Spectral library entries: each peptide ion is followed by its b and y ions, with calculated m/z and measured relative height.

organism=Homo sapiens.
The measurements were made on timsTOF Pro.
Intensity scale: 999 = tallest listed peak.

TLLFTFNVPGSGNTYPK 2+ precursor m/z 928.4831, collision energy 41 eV
```text
1133.559 [999] "y11"
1019.516 [876] "y10"
936.519 [827] "b8"
920.447 [753] "y9"
328.223 [679] "b3"
576.339 [655] "b5"
723.408 [475] "b6"
837.451 [475] "b7"
1280.627 [385] "y12"
622.320 [237] "y5"
1381.675 [74] "y13"
```

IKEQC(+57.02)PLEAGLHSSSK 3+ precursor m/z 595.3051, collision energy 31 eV
```text
514.772 [999] "y10(2+)"
563.299 [928] "y11(2+)"
563.782 [851] "b10(2+)"
771.865 [819] "y14(2+)"
715.373 [780] "y7"
998.498 [503] "b8"
545.268 [496] "y5"
732.369 [464] "b13(2+)"
1125.590 [438] "y11"
371.229 [432] "b3"
915.453 [387] "y9"
658.352 [380] "y6"
786.410 [316] "y8"
1126.556 [290] "b10"
869.455 [213] "b7"
```

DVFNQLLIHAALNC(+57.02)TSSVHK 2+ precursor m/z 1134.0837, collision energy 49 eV
```text
1663.895 [999] "y15"
1324.643 [837] "y12"
362.171 [828] "b3"
830.441 [785] "b7"
717.357 [726] "b6"
383.240 [717] "y3"
1151.621 [717] "b10"
604.273 [572] "b5"
1080.584 [470] "b9"
1116.547 [452] "y10"
818.383 [418] "y7"
1335.742 [171] "b12"
```

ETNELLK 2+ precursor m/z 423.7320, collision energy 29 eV
```text
616.366 [999] "y5"
345.140 [963] "b3"
373.281 [830] "y3"
260.197 [785] "y2"
587.267 [731] "b5"
502.324 [562] "y4"
717.414 [526] "y6"
231.098 [464] "b2"
```

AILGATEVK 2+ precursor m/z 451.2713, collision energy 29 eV
```text
717.414 [999] "y7"
604.330 [792] "y6"
375.224 [388] "y3"
246.181 [276] "y2"
476.271 [267] "y4"
547.309 [237] "y5"
```

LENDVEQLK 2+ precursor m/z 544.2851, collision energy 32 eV
```text
845.436 [999] "y7"
974.479 [572] "y8"
616.366 [515] "y5"
731.393 [473] "y6"
472.204 [338] "b4"
```